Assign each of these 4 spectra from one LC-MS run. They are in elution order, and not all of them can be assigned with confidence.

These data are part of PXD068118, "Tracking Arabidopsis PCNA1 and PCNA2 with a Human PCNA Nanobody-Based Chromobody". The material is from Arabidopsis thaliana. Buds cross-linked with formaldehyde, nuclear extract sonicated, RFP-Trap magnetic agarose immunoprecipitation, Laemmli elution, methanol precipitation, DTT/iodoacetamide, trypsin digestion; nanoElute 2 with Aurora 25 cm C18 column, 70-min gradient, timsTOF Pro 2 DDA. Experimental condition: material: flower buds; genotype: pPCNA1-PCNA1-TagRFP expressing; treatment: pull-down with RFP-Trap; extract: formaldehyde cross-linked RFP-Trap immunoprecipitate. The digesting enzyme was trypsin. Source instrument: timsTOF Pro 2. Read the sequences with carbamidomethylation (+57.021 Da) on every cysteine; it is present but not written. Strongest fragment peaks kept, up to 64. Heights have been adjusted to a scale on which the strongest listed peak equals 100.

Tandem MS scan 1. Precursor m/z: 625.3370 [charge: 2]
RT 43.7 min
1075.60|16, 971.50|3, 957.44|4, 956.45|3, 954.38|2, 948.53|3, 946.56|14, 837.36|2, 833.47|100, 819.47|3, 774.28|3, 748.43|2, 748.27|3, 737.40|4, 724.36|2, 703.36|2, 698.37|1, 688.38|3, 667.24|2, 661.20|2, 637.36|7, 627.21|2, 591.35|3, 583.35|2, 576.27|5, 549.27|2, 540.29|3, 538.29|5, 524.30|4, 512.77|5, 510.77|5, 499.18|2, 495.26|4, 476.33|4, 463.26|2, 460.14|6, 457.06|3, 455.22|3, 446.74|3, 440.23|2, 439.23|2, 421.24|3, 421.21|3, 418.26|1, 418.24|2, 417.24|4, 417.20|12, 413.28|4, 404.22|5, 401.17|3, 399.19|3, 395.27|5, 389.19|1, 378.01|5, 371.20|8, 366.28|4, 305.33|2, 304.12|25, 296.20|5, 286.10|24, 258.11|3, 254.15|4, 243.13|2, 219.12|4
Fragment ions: 439.23 = y3 +EYK; 538.29 = y4 +V; 637.36 = y5 +V; 833.47 = y7 +PV; 417.24 = y7 2+; 946.56 = y8 +L; 1075.60 = y9 +E; 304.12 = b3 +SSE; 417.20 = b4 +L; 421.21 = y3-H2O; 286.10 = b3-H2O; 399.19 = b4-H2O; 243.13 = EL internal; 296.20 = PVV internal
Suggested sequence: SSELPVVVEYK (near certain, 99%)
Intensity explained: 58%

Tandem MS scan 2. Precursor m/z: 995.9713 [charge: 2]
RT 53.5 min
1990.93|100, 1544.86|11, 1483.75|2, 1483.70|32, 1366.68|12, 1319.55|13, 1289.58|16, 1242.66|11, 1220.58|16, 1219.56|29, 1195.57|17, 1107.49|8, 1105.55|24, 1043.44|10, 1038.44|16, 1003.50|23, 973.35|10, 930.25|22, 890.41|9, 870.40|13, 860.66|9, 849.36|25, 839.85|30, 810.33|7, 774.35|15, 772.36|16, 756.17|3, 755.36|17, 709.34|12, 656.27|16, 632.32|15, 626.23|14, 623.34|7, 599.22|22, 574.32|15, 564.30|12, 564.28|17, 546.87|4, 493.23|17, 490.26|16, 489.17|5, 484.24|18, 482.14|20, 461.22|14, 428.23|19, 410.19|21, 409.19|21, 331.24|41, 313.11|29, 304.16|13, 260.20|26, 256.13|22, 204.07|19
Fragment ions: 260.20 = y2 +IK; 331.24 = y3 +A; 574.32 = y5 +QN(deam); 1219.56 = y11; 1483.70 = y13 +TY; 409.19 = b4; 772.36 = b7 +VTY; 1043.44 = b10-H2O; 1990.93 = precursor
Suggested sequence: GFGFVTYDSSQEVQN(deam)AIK (toss-up, 55%); or GFGFVTYDSSQEVQ(deam)NAIK (long shot, 10%); or something unlisted (long shot, 35%)
These differ only in where the modification sits.

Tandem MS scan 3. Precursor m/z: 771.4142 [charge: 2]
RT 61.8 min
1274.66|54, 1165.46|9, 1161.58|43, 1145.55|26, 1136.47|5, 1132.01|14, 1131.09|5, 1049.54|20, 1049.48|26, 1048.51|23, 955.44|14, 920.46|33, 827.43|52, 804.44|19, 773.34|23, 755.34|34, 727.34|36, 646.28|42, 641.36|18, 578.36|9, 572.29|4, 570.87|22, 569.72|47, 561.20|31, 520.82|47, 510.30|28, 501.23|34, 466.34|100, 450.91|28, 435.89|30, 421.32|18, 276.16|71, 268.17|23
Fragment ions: 276.16 = y2 +EK; 641.36 = y5 +H(ox)LV; 804.44 = y6 +Y; 1048.51 = y8 +ED; 1161.58 = y9 +L; 1274.66 = y10 +L; 268.17 = b3 +GPI; 572.29 = y9-H2O 2+
Suggested sequence: GPILLEDYH(ox)LVEK (long shot, 30%); or something unlisted (likely, 70%)

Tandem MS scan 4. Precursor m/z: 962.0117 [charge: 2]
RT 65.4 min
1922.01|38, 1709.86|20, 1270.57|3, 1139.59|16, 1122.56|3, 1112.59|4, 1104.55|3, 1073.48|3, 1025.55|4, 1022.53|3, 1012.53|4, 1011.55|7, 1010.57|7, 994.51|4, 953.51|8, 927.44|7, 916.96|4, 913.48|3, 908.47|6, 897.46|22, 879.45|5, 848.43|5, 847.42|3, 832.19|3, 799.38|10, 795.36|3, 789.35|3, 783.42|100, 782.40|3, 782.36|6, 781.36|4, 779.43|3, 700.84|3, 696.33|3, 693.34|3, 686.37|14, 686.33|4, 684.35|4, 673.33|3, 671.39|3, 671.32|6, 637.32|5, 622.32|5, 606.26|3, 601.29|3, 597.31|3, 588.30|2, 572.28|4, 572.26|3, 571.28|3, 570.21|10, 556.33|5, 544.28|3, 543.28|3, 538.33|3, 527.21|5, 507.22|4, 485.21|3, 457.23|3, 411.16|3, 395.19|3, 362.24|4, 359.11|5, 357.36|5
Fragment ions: 686.37 = y6; 783.42 = y7 +P; 897.46 = y8 +N; 1010.57 = y9 +L; 1709.86 = y15; 571.28 = b5; 684.35 = b6 +I; 799.38 = b7 +D; 1025.55 = b9 +LL; 1139.59 = b10 +N; 879.45 = y8-H2O; 782.40 = y14-H2O 2+; 781.36 = b7-H2O; 782.36 = b7-NH3; 1122.56 = b10-NH3; 1922.01 = precursor; 637.32 = PPAELE internal
Suggested sequence: VLQN(deam)DIDLLNPPAELEK with an M+1 precursor (likely, 70%); or something unlisted (long shot, 30%)